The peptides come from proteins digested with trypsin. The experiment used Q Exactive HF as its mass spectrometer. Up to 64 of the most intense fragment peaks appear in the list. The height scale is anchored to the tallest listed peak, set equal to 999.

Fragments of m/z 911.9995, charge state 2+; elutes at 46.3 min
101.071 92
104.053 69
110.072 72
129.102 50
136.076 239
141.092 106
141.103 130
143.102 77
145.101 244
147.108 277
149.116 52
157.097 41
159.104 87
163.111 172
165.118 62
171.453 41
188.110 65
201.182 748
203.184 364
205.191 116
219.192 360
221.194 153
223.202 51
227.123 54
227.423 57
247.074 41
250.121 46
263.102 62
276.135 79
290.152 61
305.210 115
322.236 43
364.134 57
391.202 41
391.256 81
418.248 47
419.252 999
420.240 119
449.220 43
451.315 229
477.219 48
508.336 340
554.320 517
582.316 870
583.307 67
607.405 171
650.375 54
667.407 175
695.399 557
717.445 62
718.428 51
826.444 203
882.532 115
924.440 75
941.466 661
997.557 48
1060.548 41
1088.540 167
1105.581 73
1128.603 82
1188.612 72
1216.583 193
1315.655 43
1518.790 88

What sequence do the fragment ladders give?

The precursor ion at m/z 911.9995 carries charge 2+, so its neutral mass is 1821.984 Da.

y-ion series, C-terminus onward, starting at 19.018 (water plus a proton):
y1 451.315: +432.297 = K(+304.21)
y2 508.336: +57.021 = G
y3 607.405: +99.069 = V
y5 882.532: +275.127 = a mass that would fit F + Q
y6 997.557: +115.025 = D
y7 1128.603: +131.046 = M
Remaining mass between the last y ion and MH+: 694.39 = a gap (residues unknown)

b ions: N-terminus first, starting mass one proton (1.007):
b1 419.252: +418.245 = N with the terminal +304.21
b2 582.316: +163.064 = Y
b3 695.399: +113.083 = L/I
b4 826.444: +131.045 = M
b5 941.466: +115.022 = D
b6 1088.540: +147.074 = F
b7 1216.583: +128.043 = Q
b8 1315.655: +99.072 = V
Gap from the last b ion to MH+ - H2O: 489.33 = a mass that would fit G + K(+304.21)

The matching sequence is [iTRAQ8plex]-NYIMDFQVGK[iTRAQ8plex], which has a calculated mass of 1821.991 Da. Caveat: nothing in these steps tells L from I.

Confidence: 0.99
What each peak is:
101.071: immonium Q
104.053: immonium M
129.102: internal VG-CO
136.076: immonium Y
157.097: internal VG
247.074: internal MD
263.102: internal DF
276.135: internal FQ
305.210: whole tag
391.256: a1
419.252: b1
451.315: y1
508.336: y2
554.320: a2
582.316: b2
607.405: y3
667.407: a3
695.399: b3
718.428: y4-NH3
826.444: b4
882.532: y5
924.440: b5-NH3
941.466: b5
997.557: y6
1088.540: b6
1128.603: y7
1216.583: b7
1315.655: b8